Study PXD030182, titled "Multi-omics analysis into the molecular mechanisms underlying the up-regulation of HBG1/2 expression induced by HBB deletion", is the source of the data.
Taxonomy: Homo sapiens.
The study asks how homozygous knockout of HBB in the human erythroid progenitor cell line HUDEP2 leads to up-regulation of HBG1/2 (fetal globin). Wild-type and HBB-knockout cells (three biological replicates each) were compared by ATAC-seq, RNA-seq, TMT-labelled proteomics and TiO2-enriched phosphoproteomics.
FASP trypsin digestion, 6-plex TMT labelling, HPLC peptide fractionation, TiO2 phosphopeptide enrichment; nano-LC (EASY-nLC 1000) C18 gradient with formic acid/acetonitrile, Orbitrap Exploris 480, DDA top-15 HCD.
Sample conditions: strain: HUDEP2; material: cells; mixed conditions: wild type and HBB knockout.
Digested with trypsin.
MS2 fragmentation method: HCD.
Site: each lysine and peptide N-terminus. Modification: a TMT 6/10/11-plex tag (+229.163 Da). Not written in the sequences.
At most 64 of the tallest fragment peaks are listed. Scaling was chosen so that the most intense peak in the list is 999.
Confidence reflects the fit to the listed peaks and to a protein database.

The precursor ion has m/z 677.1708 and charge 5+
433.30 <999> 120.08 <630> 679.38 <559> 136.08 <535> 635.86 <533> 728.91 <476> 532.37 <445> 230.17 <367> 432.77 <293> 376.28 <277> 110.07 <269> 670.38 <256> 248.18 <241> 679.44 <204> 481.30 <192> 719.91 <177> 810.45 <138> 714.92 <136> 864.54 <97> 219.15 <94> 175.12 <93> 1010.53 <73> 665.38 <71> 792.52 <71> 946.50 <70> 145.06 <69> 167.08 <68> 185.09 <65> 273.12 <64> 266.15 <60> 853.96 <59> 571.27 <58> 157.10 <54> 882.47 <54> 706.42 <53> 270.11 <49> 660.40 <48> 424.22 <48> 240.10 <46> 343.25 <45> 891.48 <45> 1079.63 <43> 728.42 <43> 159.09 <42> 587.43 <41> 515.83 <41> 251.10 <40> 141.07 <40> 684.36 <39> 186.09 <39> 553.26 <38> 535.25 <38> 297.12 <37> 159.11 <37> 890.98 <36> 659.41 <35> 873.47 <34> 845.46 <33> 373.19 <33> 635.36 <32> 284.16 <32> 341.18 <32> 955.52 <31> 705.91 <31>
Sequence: KYGGPPPDSVYSGQQPSVGTEIFVGK, 99%
Modified residues: only the fixed ones
Formula: C146[13C]12H244N33[15N]3O45
Calculated monoisotopic mass: 3380.8225 Da
Precursor error: -1.4 ppm
Matched intensity: 80%
Backbone bonds with an ion: 17 of 25
From protein: Heterogeneous nuclear ribonucleoprotein Q (SYNCRIP, O60506)
Residues the ladder does not order: Y2-G4, P6-D8, P16-V18, G19-E21
Annotated peaks: imm(F) = 120.08, imm(Y) = 136.08, int. SG = 145.06, int. VG = 157.10, int. PS-H2O = 167.08, int. PS = 185.09, int. GQ = 186.09, cleaved tag = 230.17, int. YS = 251.10, int. PSV-H2O = 266.15, int. SGQ = 273.12, int. PSV = 284.16, int. PSVG = 341.18, y1 = 376.28, b4++ = 432.77, y2 = 433.30, b5++ = 481.30, y3 = 532.37, int. PSVGTE = 571.27, b1 = 587.43, b8++ = 635.86, b9-H2O++ = 670.38, b9++ = 679.38, y4 = 679.44, b10-H2O++ = 719.91, b10++ = 728.91, y5 = 792.52, b11++ = 810.45, b12-NH3++ = 845.46, b12++ = 853.96, b4 = 864.54, b13-H2O++ = 873.47, b13++ = 882.47, b14++ = 946.50, b15++ = 1010.53, y8 = 1079.63